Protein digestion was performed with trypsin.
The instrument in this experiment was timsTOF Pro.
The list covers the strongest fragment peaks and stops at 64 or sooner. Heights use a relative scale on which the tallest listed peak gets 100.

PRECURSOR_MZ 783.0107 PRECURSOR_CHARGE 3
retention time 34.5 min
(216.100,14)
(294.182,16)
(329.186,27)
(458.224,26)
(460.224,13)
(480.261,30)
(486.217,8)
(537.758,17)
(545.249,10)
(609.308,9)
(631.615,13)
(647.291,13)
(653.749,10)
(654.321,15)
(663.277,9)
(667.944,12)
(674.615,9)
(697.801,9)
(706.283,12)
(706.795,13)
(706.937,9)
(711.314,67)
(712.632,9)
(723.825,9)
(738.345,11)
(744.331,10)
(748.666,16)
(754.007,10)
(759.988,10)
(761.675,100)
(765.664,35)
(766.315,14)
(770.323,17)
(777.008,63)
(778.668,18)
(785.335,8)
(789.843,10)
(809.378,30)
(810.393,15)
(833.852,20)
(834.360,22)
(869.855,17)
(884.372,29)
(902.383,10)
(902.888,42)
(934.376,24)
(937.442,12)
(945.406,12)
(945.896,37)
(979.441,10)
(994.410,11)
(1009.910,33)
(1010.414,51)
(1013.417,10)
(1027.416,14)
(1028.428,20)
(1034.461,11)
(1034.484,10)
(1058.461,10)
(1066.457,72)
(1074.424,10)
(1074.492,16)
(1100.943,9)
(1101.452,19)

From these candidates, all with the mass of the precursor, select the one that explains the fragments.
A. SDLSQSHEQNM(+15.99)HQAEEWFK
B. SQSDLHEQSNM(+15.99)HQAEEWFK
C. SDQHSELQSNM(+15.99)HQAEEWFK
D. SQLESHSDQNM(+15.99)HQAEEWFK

D = SQLESHSDQNM(+15.99)HQAEEWFK. The b and y ion matches total 13 for A, 14 for B, 12 for C and 21 for D.

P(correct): 99%
Ions assigned: b2 = 216.100, y2 = 294.182, b3 = 329.186, b4 = 458.224, y7-H2O++ = 460.224, y3 = 480.261, y8++ = 537.758, b5 = 545.249, y4 = 609.308, y5 = 738.345, parent-CH4SO+++ = 761.675, parent-H2O+++ = 777.008, y12++ = 789.843, y6 = 809.378, b15++ = 869.855, b8 = 884.372, b16++ = 934.376, y7 = 937.442, y15++ = 945.406, b9-H2O = 994.410, y16++ = 1009.910, y16++ isotope = 1010.414, b17++ = 1027.416, y17-CH4SO++ = 1034.461, y17++ = 1066.457, y8 = 1074.492, b18++ = 1100.943, b18++ isotope = 1101.452